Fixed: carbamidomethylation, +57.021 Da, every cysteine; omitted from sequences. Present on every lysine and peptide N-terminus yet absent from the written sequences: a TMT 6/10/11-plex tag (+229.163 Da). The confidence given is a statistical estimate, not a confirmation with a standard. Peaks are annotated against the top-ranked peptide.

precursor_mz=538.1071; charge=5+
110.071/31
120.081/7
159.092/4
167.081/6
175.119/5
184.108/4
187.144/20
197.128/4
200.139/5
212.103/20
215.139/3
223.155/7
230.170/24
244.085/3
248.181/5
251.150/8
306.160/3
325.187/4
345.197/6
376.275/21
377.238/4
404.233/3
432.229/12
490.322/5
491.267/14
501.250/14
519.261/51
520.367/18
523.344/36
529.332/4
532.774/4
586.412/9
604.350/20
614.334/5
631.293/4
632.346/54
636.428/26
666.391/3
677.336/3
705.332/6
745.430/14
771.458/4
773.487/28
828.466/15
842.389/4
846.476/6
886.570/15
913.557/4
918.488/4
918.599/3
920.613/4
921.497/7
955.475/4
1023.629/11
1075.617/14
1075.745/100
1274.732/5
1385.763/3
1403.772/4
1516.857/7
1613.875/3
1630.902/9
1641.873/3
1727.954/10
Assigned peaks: y1 376.275 | y2 523.344 | y3 636.428 | y4 773.487 | y5 886.570 | y6 1023.629 | y8 1274.732 | y9 1403.772 | y10 1516.857 | y11 1630.902 | y12 1727.954 | b1 345.197 | b2 432.229 | b3 519.261 | b4 632.346 | b5 745.430 | b6 846.476 | y9-H2O 1385.763 | y11-NH3 1613.875 | y16-H2O++ 1075.617 | b3-H2O 501.250 | b4-H2O 614.334 | b6-H2O 828.466 | a2 404.233 | a3 491.267 | a4 604.350 | int. PN-CO 184.108 | int. LT-CO 187.144 | int. LT-H2O 197.128 | int. PN 212.103 | int. LT 215.139 | int. HL-CO 223.155 | int. HL 251.150 | int. LPN 325.187 | int. PNIENH 705.332 | immonium H 110.071 | immonium F 120.081 | cleaved tag 230.170
Interpretation: DSSLLTLPNIENHHLHLFK
Posterior probability: 99%
PTMs: only the fixed ones
Elemental formula: C117[13C]8H198N30[15N]2O33
Calculated mass: 2685.5008 Da
Error: -0.6 ppm
Intensity explained: 71%
Bond coverage: 17 of 18
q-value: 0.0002
Protein: Activating signal cointegrator 1 complex subunit 3 (ASCC3, Q8N3C0)
Protein positions: 1958-1976
Neutral mass: 2685.499 Da
Order not fixed by the main ion series: N12-H13

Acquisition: Sample origin: Homo sapiens. The sample: material: secretome (cell culture supernatant). The digestion used trypsin. MS/MS acquired on Q Exactive.